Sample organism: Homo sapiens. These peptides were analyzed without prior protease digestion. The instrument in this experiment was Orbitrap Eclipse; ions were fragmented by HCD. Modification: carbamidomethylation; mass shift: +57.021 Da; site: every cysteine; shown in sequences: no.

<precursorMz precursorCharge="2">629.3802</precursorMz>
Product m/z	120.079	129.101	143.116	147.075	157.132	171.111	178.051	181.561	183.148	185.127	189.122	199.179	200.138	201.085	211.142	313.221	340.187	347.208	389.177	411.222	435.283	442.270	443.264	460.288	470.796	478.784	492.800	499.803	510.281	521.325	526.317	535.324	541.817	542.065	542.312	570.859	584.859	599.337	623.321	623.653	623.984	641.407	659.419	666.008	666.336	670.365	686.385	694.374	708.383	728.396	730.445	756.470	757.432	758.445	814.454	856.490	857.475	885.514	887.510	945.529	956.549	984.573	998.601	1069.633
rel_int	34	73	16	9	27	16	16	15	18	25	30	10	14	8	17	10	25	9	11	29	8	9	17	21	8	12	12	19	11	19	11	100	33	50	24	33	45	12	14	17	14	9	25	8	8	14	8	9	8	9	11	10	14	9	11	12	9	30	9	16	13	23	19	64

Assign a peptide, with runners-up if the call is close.
- LAKFKAPLEAVA: 0.99

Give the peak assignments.
120.079,imm. F
157.132,a2
171.111,y2-H2O
183.148,internal PL-CO
185.127,b2
189.122,y2
200.138,internal AK
201.085,internal EA
211.142,internal PL
313.221,b3
347.208,internal AKF
411.222,internal APLE
435.283,b8 2+
442.270,b4-H2O
443.264,b4-NH3
460.288,b4
499.803,b9 2+
526.317,b10-H2O 2+
535.324,b10 2+
584.859,b11 2+
599.337,y6
641.407,b6-H2O
659.419,b6
670.365,y7
756.470,b7
945.529,y9
998.601,b9
1069.633,b10

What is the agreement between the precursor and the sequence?
The calculated value is m/z 629.3819, and the resulting error is -2.7 ppm.

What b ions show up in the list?
b2, b3, b4, b6, b7, b8, b9, b10 and b11.

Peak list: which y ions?
y2, y6, y7 and y9.

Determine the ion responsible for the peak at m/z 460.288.
The peak at m/z 460.288 is the ion b4, which here means the first 4 residues (LAKF), charge 1+.